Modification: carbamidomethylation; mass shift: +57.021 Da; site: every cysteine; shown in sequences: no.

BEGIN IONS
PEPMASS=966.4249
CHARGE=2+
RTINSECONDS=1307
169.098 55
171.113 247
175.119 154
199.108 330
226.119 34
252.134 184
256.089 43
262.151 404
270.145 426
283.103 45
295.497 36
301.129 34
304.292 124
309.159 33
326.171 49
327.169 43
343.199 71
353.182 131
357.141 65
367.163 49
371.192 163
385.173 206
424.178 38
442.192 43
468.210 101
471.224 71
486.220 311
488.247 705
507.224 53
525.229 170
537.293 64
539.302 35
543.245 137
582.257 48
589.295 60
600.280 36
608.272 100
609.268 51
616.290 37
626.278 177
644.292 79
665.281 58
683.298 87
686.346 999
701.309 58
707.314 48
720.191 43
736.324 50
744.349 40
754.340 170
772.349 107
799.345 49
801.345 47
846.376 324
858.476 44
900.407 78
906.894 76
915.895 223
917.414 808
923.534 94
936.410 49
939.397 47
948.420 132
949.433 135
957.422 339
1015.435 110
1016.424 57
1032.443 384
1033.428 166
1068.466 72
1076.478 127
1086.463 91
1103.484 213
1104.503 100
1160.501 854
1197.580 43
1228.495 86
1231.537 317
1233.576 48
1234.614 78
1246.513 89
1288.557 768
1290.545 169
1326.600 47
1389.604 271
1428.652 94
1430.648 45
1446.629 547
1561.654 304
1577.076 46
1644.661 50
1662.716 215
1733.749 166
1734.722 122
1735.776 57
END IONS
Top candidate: TPATDGTGAGADACPTPESR
Match confidence: secure
Other possibilities: none in contention
Bond coverage: 18 of 19
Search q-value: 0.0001
Species: Toxoplasma gondii
Measured neutral mass: 1930.835 Da
Order not shown by the fragments: P17-E18
Matched peaks: int(PA) (169.098), a2 (171.113), y1 (175.119), b2 (199.108), b3-H2O (252.134), y2 (262.151), b3 (270.145), a4 (343.199), b4-H2O (353.182), b4 (371.192), int(PATD) (385.173), int(PATDG) (442.192), b5-H2O (468.210), y4-NH3 (471.224), b5 (486.220), y4 (488.247), b6-H2O (525.229), b6 (543.245), y5 (589.295), a7 (616.290), b7-H2O (626.278), b7 (644.292), b8-H2O (683.298), y6 (686.346), b8 (701.309), a9 (744.349), b9-H2O (754.340), b9 (772.349), y7 (846.376), b11 (900.407), y19-H2O++ (906.894), y19++ (915.895), y8 (917.414), parent-H2O++ (957.422), b12 (1015.435), y9 (1032.443), b13-H2O (1068.466), b13 (1086.463), y10 (1103.484), y11 (1160.501), b14-H2O (1228.495), y12 (1231.537), b14 (1246.513), y13 (1288.557), y14 (1389.604), y15 (1446.629), y16 (1561.654), y17 (1662.716), y18 (1733.749)

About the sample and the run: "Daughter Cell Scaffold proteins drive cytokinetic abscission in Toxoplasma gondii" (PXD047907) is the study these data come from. Sampled organism(s): Toxoplasma gondii GT1. Sample details: material: tachyzoites. Digestion enzyme: trypsin. Acquired on Q Exactive.